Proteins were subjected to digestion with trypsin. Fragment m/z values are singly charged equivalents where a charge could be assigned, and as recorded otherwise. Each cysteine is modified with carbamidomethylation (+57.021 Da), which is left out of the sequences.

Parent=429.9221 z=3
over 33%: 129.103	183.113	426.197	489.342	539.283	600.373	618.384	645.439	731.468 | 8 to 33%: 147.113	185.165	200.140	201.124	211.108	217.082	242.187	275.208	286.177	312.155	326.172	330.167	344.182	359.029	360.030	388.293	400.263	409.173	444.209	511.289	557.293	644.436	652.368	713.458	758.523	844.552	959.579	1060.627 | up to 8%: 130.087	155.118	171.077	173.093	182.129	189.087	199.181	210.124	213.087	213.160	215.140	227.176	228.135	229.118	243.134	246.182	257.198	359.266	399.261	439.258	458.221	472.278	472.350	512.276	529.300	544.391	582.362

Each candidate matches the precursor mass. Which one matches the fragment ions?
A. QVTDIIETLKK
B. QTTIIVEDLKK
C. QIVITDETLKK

Candidate A.

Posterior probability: 99%
Fragment annotation: {"147.11": "y1+", "275.21": "y2+", "388.29": "y3+", "489.34": "y4+", "618.38": "y5+", "731.47": "y6+", "844.55": "y7+", "959.58": "y8+", "1060.63": "y9+", "228.14": "b2+", "444.21": "b4+", "557.29": "b5+", "129.10": "y1-H2O+", "130.09": "y1-NH3+", "257.20": "y2-H2O+", "600.37": "y5-H2O+", "713.46": "y6-H2O+", "210.12": "b2-H2O+", "211.11": "b2-NH3+", "312.16": "b3-NH3+", "426.20": "b4-H2O+", "539.28": "b5-H2O+", "652.37": "b6-H2O+", "200.14": "a2+", "529.30": "a5+", "183.11": "int. VT-H2O", "189.09": "int. TD-CO", "199.18": "int. II-CO", "201.12": "int. VT", "215.14": "int. TL", "217.08": "int. TD", "227.18": "int. II", "229.12": "int. DI", "242.19": "int. LK", "243.13": "int. IE", "326.17": "int. IET-H2O", "330.17": "int. TDI", "344.18": "int. IET", "472.28": "int. ETLK"}